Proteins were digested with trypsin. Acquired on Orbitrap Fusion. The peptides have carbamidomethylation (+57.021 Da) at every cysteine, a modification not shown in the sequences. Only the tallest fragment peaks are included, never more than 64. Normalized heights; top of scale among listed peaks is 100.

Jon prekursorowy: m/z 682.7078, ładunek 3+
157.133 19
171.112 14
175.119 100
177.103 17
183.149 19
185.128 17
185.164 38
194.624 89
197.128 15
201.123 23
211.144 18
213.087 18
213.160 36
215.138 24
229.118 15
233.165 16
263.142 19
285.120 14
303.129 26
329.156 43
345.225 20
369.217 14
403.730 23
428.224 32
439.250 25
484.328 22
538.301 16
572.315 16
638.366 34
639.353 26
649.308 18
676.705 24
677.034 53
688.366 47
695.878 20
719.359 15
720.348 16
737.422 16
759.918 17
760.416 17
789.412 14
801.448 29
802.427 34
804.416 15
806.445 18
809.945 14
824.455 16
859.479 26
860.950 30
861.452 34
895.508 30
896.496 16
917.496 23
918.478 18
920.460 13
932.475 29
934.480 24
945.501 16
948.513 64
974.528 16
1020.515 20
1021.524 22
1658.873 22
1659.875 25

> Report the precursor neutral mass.
Mass (neutral) 2045.102 Da, computed as (m/z − 1.00728) × 3.

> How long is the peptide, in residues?
It contains 19 residues.

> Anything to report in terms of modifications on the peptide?
No, there is none to report.

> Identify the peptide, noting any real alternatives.
RGDVPIVSALSTLAYDGRR (confidence 99%)

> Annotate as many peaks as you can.
y1	175.119
y3++	194.624
p-NH3+++	677.034
b3	329.156
internal IV-CO	185.164
internal IV	213.160
b6	638.366
b4	428.224
b9	895.508
y16++	859.479
b16 isotope	1659.875
b9-H2O++	439.250
y8-NH3	934.480
p-H2O+++	676.705
internal TL	215.138
b8-H2O++	403.730
internal LS	201.123
y9-H2O isotope	1021.524
b16	1658.873
y13-H2O++	695.878
y9-H2O	1020.515
internal PI-CO	183.149
b5++	263.142
internal AL-CO	157.133
y5-NH3	649.308
internal PI	211.144
b8-H2O	806.445
internal AL	185.128
b8	824.455
y18++	945.501
y6-NH3	720.348
b7	737.422
y6-H2O	719.359
internal VP	197.128
y15++	809.945
b7++	369.217

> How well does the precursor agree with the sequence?
Computed m/z 682.7079, giving -0.1 ppm error.

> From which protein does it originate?
Peptidoglycan-binding protein, putative (SPO3617, Q5LME6, Ruegeria pomeroyi), residues 149 to 167.

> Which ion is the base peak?
m/z 175.119 represents y1, namely the last residue (R), charge 1+.